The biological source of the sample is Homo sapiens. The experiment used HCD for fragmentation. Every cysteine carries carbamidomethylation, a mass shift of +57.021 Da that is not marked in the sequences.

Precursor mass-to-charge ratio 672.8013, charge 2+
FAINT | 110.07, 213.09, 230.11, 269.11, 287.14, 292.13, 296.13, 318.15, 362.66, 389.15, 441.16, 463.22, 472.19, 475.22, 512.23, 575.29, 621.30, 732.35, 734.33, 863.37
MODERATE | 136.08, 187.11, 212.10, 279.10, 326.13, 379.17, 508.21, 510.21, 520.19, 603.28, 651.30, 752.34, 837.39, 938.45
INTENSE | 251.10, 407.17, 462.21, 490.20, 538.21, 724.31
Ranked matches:
1. DYQTLPDGHMPA [confident, 99%]
Modified residues: none
Monoisotopic mass: 1343.5816 Da
Intensity explained: 77%
Source protein: Actin-binding LIM protein 1 (ABLIM1, O14639)
Species: Homo sapiens
Observed mass: 1343.588 Da
Residues whose order the peaks leave open: D1-Y2, P6-D7, G8-H9, P11-A12
Peaks accounted for:
187.11	y2
318.15	y3
512.23	y5
724.31	y7
362.66	y7++
837.39	y8
938.45	y9
279.10	b2
508.21	b4
389.15	b3-H2O
490.20	b4-H2O
603.28	b5-H2O
251.10	a2
212.10	internal-QT-H2O
213.09	internal-PD
230.11	internal-QT
269.11	internal-HM
292.13	internal-YQ
326.13	internal-GHM
407.17	internal-PDGH
441.16	internal-DGHM
538.21	internal-PDGHM
110.07	imm H
136.08	imm Y